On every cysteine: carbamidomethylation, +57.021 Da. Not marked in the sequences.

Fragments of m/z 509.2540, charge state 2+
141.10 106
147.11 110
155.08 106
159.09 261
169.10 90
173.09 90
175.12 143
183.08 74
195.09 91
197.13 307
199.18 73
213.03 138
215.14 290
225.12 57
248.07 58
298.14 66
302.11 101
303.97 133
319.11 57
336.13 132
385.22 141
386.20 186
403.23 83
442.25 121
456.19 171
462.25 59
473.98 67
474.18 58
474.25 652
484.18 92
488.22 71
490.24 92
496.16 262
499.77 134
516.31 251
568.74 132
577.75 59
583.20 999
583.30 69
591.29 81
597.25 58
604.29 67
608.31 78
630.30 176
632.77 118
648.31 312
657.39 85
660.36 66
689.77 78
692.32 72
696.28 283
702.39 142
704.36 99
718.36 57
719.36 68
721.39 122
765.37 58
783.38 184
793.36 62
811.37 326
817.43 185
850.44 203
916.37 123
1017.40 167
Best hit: EADWIQQK (near certain)
Mods: none
Monoisotopic mass: 1016.4927 Da
Error: +0.7 ppm
Intensity explained: 17%
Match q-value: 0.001
Protein: Myc box-dependent-interacting protein 1 (bin1a, A0A8M3B2G2)
Organism: Danio rerio
Stretches of unproven order: E1-A2
Peaks accounted for: {"W immonium": 159.09, "y4": 516.31, "y3-NH3": 386.20, "y6": 817.43, "y5": 702.39, "y3-H2O": 385.22, "y1": 147.11, "b4-H2O": 484.18, "a2": 173.09, "y3": 403.23, "b2-H2O": 183.08}
Probably co-isolated: APEIM[Oxidation]LNSK, charge 2, m/z 509.77; its peaks: b2 169.10, b3 298.14, y5 608.31, y6 721.39, y7 850.44

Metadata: The biological source of the sample is Danio rerio. Enzyme: trypsin. Instrument and fragmentation method: Q Exactive HF, HCD.